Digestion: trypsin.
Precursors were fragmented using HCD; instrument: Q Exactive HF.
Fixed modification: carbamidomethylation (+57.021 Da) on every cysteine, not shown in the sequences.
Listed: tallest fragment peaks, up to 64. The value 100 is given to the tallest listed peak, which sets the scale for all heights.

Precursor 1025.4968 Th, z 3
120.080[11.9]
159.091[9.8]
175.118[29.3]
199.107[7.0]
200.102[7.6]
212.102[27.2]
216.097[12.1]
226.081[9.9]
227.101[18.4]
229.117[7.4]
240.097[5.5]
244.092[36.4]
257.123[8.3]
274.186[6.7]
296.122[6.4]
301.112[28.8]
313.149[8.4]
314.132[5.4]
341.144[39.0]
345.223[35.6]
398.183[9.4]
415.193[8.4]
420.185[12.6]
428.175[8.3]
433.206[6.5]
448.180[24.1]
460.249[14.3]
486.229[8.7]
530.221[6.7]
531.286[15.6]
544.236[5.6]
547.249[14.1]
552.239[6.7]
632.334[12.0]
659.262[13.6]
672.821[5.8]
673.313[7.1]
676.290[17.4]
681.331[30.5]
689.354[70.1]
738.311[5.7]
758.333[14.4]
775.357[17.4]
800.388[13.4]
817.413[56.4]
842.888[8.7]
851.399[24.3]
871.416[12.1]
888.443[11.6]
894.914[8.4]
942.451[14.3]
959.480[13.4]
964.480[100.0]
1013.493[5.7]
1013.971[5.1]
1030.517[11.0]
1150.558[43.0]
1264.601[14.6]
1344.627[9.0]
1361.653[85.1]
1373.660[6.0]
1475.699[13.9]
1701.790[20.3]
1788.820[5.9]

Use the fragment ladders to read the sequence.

A neutral mass of 3073.469 Da follows from the precursor at m/z 1025.4968 with charge 3+.

y ions: C-terminus first, starting mass water plus a proton (19.018):
y1 175.118: +156.100 = R
y2 274.186: +99.068 = V
y3 345.223: +71.037 = A
y4 460.249: +115.026 = D
y5 531.286: +71.037 = A
y6 632.334: +101.048 = T
y7 689.354: +57.020 = G
y8 817.413: +128.059 = Q
y9 964.480: +147.067 = F
y10 1150.558: +186.078 = W
y11 1264.601: +114.043 = N
y12 1361.653: +97.052 = P
y13 1475.699: +114.046 = N
y15 1701.790: +226.091 = a gap that may be E + P (this step gives no order)
y16 1788.820: +87.030 = S
Delta (MH+ - last y): 1285.66 = unidentified residues

From a start of one proton (1.007), the b ions read from the N-terminal end:
b2 244.092: +243.085 = a gap that may be D + Q, or E + N, or G + W (this step gives no order)
b3 301.112: +57.020 = G
b4 448.180: +147.068 = F
b5 547.249: +99.069 = V
b6 676.290: +129.041 = E
b7 775.357: +99.067 = V
b8 888.443: +113.086 = L/I
b9 959.480: +71.037 = A
b10 1030.517: +71.037 = A
b ion 1373.660: +343.143 = unidentified residues

Between the cleavages of b 1030.517 and y 1788.820, by the precursor mass: 256.15 = a gap that may be K + Q (this step gives no order)

Sequence with mass gaps: <gap 243.085>GFVEVLAA<gap 256.15>S<gap 226.091>NPNWFQGTADAVR. Leu and Ile weigh the same, so both are written L.

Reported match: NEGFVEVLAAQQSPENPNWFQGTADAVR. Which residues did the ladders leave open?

243.085 = NE (calculated 243.086)
256.15 = QQ (calculated 256.117)
226.091 = PE (calculated 226.095)
The peptide's calculated mass is 3073.453 Da.

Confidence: fairly confident
Ion assignments:
120.080	imm(F)
159.091	imm(W)
175.118	y1
199.107	int(PE-CO)
200.102	int(AQ)
212.102	int(NP)
216.097	a2
226.081	b2-H2O
227.101	int(PE)
229.117	int(VE)
244.092	b2
257.123	int(QQ)
274.186	y2
296.122	int(SPE-H2O)
301.112	b3
313.149	int(QSP)
314.132	int(SPE)
341.144	int(PEN)
345.223	y3
398.183	int(PNW)
415.193	int(AQQS)
420.185	a4
428.175	int(SPEN)
433.206	int(EGFV)
448.180	b4
460.249	y4
530.221	b5-NH3
531.286	y5
547.249	b5
552.239	int(PENPN)
632.334	y6
659.262	b6-NH3
672.821	y12-NH3^2
676.290	b6
681.331	y12^2
689.354	y7
758.333	b7-NH3
775.357	b7
800.388	y8-NH3
817.413	y8
842.888	y15-NH3^2
851.399	y15^2
871.416	b8-NH3
888.443	b8
894.914	y16^2
942.451	b9-NH3
959.480	b9
964.480	y9
1013.493	b10-NH3
1013.971	y18-H2O^2
1030.517	b10
1150.558	y10
1264.601	y11
1344.627	y12-NH3
1361.653	y12
1373.660	b13
1475.699	y13
1701.790	y15
1788.820	y16